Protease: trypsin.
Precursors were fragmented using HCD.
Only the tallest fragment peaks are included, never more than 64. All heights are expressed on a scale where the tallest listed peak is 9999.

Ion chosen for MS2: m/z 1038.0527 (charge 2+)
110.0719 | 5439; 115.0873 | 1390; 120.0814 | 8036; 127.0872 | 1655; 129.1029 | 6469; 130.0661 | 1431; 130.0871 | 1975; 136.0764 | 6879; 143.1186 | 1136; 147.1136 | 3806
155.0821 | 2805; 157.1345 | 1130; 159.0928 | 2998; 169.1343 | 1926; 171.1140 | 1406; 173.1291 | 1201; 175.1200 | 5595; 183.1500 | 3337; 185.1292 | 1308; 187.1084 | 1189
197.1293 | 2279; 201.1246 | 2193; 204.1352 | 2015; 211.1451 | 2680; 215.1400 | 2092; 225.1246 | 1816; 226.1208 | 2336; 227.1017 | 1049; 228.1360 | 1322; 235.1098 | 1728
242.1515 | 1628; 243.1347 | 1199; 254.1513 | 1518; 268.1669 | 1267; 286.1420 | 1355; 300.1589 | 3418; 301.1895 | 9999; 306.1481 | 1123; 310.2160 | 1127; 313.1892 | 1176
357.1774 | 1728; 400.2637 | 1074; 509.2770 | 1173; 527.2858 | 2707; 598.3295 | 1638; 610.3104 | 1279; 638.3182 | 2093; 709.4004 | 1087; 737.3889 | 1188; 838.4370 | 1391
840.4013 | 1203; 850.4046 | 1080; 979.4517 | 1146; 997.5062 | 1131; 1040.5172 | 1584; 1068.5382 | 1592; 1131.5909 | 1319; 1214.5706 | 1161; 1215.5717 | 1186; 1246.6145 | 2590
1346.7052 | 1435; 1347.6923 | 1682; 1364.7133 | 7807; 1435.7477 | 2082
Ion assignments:
mz,ion
120.0814,imm. F
129.1029,y1-18
130.0871,y1-17
147.1136,y1
157.1345,a2
185.1292,b2
226.1208,internal APG
228.1360,internal VAG
242.1515,internal AGL
286.1420,internal ADV
300.1589,b3
313.1892,internal AGLA
357.1774,internal ADVA
509.2770,b6-18
527.2858,b6
638.3182,y5
737.3889,y6
838.4370,y7
1346.7052,y13-18
1347.6923,y13-17
1364.7133,y13
1435.7477,y14
Peptide call: IADVAGLAPGTGTLTVFTNEK
Match probability: 0.90
Modified residues: none; Elemental formula: C92H151N23O31; Monoisotopic mass: 2074.0946 Da; Precursor mass error: -1.8 ppm; Observed mass: 2074.091 Da; Cleavage: one end was not made by the enzyme